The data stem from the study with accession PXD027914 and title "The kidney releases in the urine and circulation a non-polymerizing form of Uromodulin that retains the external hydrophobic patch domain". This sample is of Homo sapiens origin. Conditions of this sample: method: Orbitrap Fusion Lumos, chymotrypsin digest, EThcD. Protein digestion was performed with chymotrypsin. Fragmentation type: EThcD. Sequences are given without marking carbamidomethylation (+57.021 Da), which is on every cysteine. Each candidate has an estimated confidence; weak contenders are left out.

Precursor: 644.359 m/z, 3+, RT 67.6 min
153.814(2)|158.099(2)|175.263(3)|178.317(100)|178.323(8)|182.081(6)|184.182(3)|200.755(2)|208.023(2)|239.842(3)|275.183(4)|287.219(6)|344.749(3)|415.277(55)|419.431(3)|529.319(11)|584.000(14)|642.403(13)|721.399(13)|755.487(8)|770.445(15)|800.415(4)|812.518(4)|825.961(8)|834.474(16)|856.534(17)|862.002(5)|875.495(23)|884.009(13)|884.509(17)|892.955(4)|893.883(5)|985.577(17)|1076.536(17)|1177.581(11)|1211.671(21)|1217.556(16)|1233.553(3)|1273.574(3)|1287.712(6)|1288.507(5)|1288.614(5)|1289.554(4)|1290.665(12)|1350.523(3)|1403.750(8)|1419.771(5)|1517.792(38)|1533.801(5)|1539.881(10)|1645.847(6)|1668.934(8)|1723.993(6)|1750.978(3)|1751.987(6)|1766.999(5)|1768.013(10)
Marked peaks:
  182.08 y1
  834.47 y7
  1419.77 y12
  1533.80 y13
  721.40 z6
  1076.54 z9
  1177.58 z10
  1290.67 z11
  1403.75 z12
  1517.79 z13
  1645.85 z14
  825.96 b14++
  875.50 b15++
  287.22 c2
  415.28 c3
  529.32 c4
  642.40 c5
  755.49 c6
  856.53 c7
  985.58 c8
  1211.67 c10
  1539.88 c13
  770.45 c13++
  1767.00 c15
  884.01 c15++
  884.51 c15++ 13C
  1768.01 c15 13C
Assignment: RIQNILTEEPKVTQVY [firm]
Share of listed intensity explained: 62%
Backbone bonds with an ion: 12 of 15
Source protein: Serum paraoxonase/arylesterase 1 (PON1, P27169)
Organism: Homo sapiens